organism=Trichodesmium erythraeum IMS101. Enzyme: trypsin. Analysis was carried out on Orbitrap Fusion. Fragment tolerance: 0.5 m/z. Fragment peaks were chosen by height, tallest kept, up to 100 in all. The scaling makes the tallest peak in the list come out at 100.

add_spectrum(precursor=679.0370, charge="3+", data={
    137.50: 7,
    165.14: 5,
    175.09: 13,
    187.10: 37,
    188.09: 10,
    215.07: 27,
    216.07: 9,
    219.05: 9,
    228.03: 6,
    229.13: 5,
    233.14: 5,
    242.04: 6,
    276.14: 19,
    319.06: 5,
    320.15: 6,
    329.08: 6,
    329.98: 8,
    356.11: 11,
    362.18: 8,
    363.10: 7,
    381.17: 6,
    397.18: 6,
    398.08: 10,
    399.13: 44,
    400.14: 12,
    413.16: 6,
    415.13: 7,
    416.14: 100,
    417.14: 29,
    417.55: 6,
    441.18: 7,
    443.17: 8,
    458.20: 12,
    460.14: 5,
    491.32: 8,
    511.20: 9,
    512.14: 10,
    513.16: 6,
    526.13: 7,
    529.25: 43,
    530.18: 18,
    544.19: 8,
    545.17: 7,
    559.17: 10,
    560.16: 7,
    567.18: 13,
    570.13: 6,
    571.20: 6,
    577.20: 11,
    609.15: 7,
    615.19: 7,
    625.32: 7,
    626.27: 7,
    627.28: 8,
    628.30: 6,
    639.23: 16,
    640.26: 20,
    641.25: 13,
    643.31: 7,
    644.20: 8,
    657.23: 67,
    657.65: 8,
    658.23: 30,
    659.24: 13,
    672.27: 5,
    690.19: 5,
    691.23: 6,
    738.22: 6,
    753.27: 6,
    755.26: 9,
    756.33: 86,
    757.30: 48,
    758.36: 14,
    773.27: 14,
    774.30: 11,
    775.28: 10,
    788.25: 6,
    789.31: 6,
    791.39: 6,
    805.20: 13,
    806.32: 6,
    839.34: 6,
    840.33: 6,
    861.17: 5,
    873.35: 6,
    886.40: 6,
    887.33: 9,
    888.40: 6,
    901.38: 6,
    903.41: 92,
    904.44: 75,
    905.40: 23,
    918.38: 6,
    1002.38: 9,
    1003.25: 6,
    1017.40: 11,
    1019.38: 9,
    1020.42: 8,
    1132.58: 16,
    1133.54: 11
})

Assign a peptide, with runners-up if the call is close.
- TLFQSLTNNLFVQLPGSR (almost certain, 99%)

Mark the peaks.
175.09  y1
187.10  a2
215.07  b2
319.06  y3
329.08  y6^2
362.18  b3
398.08  y4-H2O
399.13  y4-NH3
400.14  y4-NH3+i
416.14  y4
417.14  y4+i
511.20  y5-H2O
529.25  y5
530.18  y5+i
559.17  b5-H2O
577.20  b5
639.23  y6-H2O
640.26  b11^2 or y6-NH3
657.23  y6
672.27  b6-H2O
756.33  y7
757.30  y7+i
773.27  y14^2 or b7-H2O
791.39  b7
886.40  y8-NH3
887.33  b16^2 or b8-H2O
903.41  y8
1002.38  b9-NH3
1003.25  b9-NH3+i
1019.38  b9
1132.58  b10
1133.54  b10+i

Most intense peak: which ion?
Peak at m/z 416.14, assigned y4: the last 4 residues (PGSR), charge 1+.

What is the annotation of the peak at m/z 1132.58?
The signal at m/z 1132.58 is annotated b10: the first 10 residues (TLFQSLTNNL), charge 1+.